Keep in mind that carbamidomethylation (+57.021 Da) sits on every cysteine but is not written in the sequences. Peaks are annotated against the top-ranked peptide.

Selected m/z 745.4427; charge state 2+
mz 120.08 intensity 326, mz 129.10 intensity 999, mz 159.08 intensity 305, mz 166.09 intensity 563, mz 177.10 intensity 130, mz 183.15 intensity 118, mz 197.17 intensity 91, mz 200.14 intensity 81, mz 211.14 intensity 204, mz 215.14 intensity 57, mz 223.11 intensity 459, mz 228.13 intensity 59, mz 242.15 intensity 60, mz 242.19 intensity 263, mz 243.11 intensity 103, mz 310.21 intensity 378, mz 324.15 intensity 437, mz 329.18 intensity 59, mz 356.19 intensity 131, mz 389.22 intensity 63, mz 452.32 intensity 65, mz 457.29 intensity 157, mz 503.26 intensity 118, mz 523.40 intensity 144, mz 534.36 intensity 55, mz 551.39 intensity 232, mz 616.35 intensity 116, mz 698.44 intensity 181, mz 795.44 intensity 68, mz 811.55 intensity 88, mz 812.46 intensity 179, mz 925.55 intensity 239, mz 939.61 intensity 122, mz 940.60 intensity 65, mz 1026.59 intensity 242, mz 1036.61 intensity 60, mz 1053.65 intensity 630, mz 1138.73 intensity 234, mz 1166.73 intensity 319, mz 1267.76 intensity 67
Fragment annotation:
ion	m/z
y1	166.09
y2	223.11
y3	324.15
b2	242.19
b4	452.32
b5	551.39
b7	811.55
b8	939.61
b9	1053.65
b10	1166.73
b5-NH3	534.36
b9-NH3	1036.61
a5	523.40
internal-TG	159.08
internal-IP-CO	183.15
internal-NI-CO	200.14
internal-IP	211.14
internal-IT	215.14
internal-NI	228.13
internal-LQ	242.15
internal-QN	243.11
internal-PLV	310.21
internal-NIT	329.18
internal-LQN	356.19
internal-FLQ	389.22
internal-FLQN	503.26
imm F	120.08
Possible sequences:
#1 KIPLVFLQNITGF	confident, 99%
Formula: C73H116N16O17
Theoretical neutral mass: 1488.8704 Da
Intensity explained: 67%
Termini: one end was not made by the enzyme

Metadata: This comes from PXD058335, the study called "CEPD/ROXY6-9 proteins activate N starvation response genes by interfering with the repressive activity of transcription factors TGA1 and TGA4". The biological material was derived from Arabidopsis thaliana. Recorded for this sample: strain: Col-0; material: root; treatment: biotin 150 µM, 1 h; extract: streptavidin pull-down of biotinylated proteins. Digestion: trypsin. Acquisition instrument: Q Exactive HF. These are deconvoluted peaks, so an ion of higher charge, the precursor included, can appear at its 1+ m/z.